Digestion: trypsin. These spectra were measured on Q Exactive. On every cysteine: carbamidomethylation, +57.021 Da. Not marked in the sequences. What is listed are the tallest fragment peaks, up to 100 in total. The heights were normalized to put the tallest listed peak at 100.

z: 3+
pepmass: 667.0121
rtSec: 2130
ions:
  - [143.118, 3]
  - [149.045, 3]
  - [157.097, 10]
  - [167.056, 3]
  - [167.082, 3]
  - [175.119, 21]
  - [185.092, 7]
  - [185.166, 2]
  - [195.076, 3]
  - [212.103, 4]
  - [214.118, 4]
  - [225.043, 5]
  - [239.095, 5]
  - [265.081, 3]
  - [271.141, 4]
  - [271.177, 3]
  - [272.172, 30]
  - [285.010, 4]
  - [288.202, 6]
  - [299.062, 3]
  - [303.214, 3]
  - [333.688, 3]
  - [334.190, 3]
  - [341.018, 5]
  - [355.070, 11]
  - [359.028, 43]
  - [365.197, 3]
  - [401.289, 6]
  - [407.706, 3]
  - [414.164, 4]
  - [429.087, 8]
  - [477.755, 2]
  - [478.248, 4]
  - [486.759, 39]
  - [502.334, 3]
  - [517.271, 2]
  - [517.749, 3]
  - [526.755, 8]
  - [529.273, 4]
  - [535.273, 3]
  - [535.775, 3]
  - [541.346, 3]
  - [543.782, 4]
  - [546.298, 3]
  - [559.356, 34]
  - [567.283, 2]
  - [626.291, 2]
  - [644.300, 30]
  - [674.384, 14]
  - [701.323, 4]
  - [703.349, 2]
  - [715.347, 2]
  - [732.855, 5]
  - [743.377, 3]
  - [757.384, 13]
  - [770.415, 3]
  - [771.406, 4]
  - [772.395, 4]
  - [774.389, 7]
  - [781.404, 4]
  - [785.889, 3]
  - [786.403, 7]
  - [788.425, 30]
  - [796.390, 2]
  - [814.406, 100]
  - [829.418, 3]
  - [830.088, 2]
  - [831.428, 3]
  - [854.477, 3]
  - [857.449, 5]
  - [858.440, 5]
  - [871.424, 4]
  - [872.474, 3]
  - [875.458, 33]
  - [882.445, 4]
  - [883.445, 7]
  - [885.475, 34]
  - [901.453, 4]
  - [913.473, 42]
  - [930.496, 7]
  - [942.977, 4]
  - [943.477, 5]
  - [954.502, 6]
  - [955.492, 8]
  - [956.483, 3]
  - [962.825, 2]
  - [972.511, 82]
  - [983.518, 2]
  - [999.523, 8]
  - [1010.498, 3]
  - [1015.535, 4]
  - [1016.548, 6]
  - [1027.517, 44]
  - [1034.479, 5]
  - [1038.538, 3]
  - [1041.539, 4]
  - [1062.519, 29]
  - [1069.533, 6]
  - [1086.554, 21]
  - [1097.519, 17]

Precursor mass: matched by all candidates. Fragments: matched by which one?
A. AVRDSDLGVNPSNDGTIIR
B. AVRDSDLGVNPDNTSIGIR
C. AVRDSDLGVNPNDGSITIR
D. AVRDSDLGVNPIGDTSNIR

A. How many b and y ions match? 19 for A, 14 for B, 15 for C and 14 for D.

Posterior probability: 99%
Matched peaks: 143.118 a2 | 157.097 internal GV | 167.082 internal PS-H2O | 175.119 y1 | 185.092 internal PS | 212.103 internal NP | 214.118 internal VN | 271.141 internal GVN | 271.177 y2-NH3 | 288.202 y2 | 401.289 y3 | 407.706 b8^2+ | 414.164 internal PSND | 477.755 y9-H2O^2+ | 478.248 y9-NH3^2+ | 486.759 y9^2+ | 502.334 y4 | 529.273 b5 | 541.346 y5-H2O | 543.782 y10^2+ | 559.356 y5 | 626.291 b6-H2O | 644.300 b6 | 674.384 y6 | 757.384 b7 | 770.415 y7-H2O | 771.406 y7-NH3 | 788.425 y7 | 796.390 b8-H2O | 814.406 b8 | 857.449 y8-H2O | 875.458 y8 | 885.475 a9 | 913.473 b9 | 954.502 y9-H2O | 955.492 y9-NH3 | 972.511 y9 | 999.523 a10 | 1010.498 b10-NH3 | 1027.517 b10 | 1069.533 y10-NH3 | 1086.554 y10